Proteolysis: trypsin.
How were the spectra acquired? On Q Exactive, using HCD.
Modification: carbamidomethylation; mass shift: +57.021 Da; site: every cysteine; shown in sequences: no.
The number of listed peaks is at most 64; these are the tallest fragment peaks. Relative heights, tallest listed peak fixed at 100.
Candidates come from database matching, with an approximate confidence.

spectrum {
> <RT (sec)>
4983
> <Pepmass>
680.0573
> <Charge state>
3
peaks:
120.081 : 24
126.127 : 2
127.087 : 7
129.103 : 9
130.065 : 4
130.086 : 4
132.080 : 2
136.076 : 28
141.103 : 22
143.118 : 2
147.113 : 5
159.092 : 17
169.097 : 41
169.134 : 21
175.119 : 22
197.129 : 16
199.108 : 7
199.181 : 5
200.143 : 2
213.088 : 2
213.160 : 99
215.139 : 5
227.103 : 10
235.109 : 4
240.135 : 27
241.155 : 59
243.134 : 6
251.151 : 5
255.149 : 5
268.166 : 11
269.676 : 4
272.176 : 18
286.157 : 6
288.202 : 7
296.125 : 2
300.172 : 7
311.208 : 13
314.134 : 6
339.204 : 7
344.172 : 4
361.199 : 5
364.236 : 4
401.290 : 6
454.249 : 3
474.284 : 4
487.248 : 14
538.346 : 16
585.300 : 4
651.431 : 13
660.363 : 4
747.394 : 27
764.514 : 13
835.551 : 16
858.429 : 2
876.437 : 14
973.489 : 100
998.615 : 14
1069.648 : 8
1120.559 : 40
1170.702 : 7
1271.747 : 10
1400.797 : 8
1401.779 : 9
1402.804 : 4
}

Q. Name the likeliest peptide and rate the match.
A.
* APAVWIETTAYALLHILR (99%)

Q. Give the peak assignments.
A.
136.076: immonium Y
141.103: a2+
159.092: immonium W
169.097: b2+
175.119: y1+
240.135: b3+
268.166: internal PAV
269.676: y4++
288.202: y2+
311.208: a4+
339.204: b4+
364.236: internal LLH
401.290: y3+
538.346: y4+
651.431: y5+
764.514: y6+
835.551: y7+
998.615: y8+
1069.648: y9+
1170.702: y10+
1271.747: y11+
1400.797: y12+

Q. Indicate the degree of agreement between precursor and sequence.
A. Computed m/z 680.0543, giving +4.4 ppm error.

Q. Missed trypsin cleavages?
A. None were missed.